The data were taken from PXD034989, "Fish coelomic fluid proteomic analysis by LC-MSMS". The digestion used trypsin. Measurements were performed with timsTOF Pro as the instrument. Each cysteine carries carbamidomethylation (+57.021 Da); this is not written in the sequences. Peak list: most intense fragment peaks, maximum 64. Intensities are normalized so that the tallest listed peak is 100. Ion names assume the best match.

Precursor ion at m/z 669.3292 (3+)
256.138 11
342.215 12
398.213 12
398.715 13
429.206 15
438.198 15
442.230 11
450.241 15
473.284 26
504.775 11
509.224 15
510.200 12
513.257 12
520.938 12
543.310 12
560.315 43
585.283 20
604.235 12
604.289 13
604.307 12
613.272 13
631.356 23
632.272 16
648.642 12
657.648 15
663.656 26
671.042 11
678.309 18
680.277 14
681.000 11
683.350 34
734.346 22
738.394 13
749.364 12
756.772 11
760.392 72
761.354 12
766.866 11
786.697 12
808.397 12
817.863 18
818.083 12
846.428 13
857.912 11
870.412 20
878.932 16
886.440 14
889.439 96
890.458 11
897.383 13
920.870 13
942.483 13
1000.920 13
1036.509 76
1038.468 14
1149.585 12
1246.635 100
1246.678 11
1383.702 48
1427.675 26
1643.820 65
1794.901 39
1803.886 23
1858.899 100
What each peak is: 1246.64 -> y11 | 1858.90 -> y16 | 889.44 -> y8 | 1036.51 -> y9 | 760.39 -> y7 | 1643.82 -> y14 | 1383.70 -> y12 | 560.32 -> y5 | 683.35 -> y12-18(2+) | 663.66 -> p-17(3+) | 473.28 -> y4 | 631.36 -> y6 | 429.21 -> b7(2+) | 886.44 -> y15(2+) | 510.20 -> b4 | 342.22 -> y3-17 | 1149.59 -> y10
Sequences that fit: {"FSQM(+15.99)LHPIFEEASNIAR": "high, 99%"}
Mods: oxidation on M4; Molecular formula: C89H136N24O27S; Matched intensity: 53%; Bond coverage: 13 of 16; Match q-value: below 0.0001; Residues the ladder does not order: N14-R17